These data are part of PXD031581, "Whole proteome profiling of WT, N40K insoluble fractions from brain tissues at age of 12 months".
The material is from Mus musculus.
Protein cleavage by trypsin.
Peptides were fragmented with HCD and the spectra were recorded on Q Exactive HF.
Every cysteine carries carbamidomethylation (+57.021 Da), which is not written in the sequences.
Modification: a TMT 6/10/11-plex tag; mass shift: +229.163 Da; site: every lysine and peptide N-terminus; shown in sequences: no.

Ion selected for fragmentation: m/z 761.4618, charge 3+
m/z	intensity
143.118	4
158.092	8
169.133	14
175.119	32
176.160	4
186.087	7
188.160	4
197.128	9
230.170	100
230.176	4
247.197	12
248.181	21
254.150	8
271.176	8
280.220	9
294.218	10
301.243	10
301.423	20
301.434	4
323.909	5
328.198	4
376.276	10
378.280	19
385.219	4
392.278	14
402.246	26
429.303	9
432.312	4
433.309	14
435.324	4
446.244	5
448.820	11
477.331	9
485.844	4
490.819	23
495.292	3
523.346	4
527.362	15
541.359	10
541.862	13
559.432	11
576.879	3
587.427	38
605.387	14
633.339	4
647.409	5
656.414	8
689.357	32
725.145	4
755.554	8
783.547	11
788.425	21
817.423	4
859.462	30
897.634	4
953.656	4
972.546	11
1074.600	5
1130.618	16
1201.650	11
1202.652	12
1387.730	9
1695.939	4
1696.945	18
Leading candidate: KPVLGQAGTLAVGTEGGLR
Est. probability: 99%
Formula: C95[13C]8H178N26[15N]2O29 | Precursor error: +4.9 ppm | Backbone bonds with an ion: 13 of 18 | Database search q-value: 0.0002 | Species: Mus musculus | Precursor neutral mass: 2281.364 Da | Order taken from the database: P2-V3, G13-E15, G16-L18
Marked peaks:
- 158.092: y1-NH3
- 169.133: PV-CO internal
- 175.119: y1
- 186.087: GQ internal
- 197.128: PV internal
- 230.170: whole tag
- 271.176: y2-NH3
- 294.218: b1^2
- 328.198: y3-NH3
- 385.219: y4-NH3
- 392.278: b3^2
- 402.246: y4
- 448.820: b4^2
- 477.331: b5^2
- 495.292: PVLGQ internal
- 541.359: b6^2
- 541.862: b6^2 iso1
- 559.432: a1
- 576.879: b7^2
- 587.427: b1
- 605.387: b8^2
- 689.357: y7
- 755.554: a3
- 783.547: b3
- 788.425: y8
- 859.462: y9
- 953.656: b5
- 972.546: y10
- 1130.618: y12
- 1201.650: y13
- 1202.652: y13 iso1
- 1695.939: y18